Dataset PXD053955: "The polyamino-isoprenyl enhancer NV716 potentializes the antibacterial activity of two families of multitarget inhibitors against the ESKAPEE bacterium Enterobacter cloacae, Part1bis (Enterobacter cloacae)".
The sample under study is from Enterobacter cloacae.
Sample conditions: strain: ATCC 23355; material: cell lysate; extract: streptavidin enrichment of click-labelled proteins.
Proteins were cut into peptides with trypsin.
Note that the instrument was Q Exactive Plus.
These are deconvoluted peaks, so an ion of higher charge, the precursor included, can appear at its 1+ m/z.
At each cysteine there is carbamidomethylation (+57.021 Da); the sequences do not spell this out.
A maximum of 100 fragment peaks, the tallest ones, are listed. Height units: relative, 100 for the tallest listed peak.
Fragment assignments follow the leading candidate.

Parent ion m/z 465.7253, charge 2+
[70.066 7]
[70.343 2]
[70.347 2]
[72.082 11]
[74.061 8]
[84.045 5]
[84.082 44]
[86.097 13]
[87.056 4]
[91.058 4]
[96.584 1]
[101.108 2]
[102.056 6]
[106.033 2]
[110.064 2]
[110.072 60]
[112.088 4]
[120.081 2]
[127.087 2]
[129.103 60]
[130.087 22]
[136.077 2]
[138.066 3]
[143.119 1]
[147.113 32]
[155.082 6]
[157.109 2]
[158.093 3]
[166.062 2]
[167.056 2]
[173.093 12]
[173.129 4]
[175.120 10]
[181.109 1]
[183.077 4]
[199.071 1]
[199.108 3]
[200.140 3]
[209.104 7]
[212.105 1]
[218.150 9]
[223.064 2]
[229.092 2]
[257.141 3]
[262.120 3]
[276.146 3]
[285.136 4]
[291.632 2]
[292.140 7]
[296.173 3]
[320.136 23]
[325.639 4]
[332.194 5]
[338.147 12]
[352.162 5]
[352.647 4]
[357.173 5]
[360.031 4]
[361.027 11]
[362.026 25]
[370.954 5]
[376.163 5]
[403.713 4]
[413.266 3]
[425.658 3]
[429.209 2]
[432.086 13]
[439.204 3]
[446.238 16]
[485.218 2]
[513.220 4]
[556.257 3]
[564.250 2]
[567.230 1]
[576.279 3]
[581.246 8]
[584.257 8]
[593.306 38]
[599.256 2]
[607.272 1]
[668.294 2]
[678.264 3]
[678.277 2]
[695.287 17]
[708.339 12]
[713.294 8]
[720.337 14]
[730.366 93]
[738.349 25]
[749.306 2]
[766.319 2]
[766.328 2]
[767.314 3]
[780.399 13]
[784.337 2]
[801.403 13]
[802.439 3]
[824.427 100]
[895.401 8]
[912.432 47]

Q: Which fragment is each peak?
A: 147.113: y1 +K, 218.150: y2 +A, 332.194: y3 +N, 446.238: y4 +N, 593.306: y5 +F, 730.366: y6 +H, 801.403: y7 +A, 338.147: b3 +EAH, 485.218: b4 +F, 599.256: b5 +N, 784.337: b7 +NA, 129.103: y1-H2O, 130.087: y1-NH3, 200.140: y2-H2O, 429.209: y4-NH3, 576.279: y5-NH3, 357.173: y6-NH3++, 183.077: b2-H2O, 320.136: b3-H2O, 581.246: b5-H2O, 695.287: b6-H2O, 766.328: b7-H2O, 767.314: b7-NH3, 102.056: a1, 173.093: a2, 181.109: internal AH-CO, 209.104: internal AH, 229.092: internal NN, 257.141: internal HF-CO, 262.120: internal FN, 285.136: internal HF, 376.163: internal FNN, 513.220: internal HFNN, 84.045: Imm-E-H2O, 84.082: Imm-K-NH3, 87.056: Imm-N, 101.108: Imm-K, 110.072: Imm-H, 120.081: Imm-F

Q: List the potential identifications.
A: EAHFNNAK - 0.99

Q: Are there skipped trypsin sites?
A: It has none.